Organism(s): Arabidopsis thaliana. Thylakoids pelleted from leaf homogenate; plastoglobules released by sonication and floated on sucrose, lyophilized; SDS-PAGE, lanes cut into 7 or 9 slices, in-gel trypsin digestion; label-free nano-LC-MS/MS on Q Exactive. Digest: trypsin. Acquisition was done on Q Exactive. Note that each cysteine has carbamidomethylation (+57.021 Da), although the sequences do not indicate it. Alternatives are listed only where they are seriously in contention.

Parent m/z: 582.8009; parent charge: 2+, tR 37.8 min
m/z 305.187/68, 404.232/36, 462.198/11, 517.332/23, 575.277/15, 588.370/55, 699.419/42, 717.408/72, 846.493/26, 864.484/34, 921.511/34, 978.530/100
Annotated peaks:
305.187: y3 +TGK
517.332: y5 +LV
588.370: y6 +A
717.408: y7 +E
864.484: y8 +F
921.511: y9 +G
978.530: y10 +G
Peptide call: DAGGFEALVTGK
Probability correct: 0.99
Molecular formula: C51H81N13O18; Mass error: +4.3 ppm; Matched intensity: 75%; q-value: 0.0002; Observed mass: 1163.587 Da; Residues the ladder does not order: D1-A2, L8-V9, T10-K12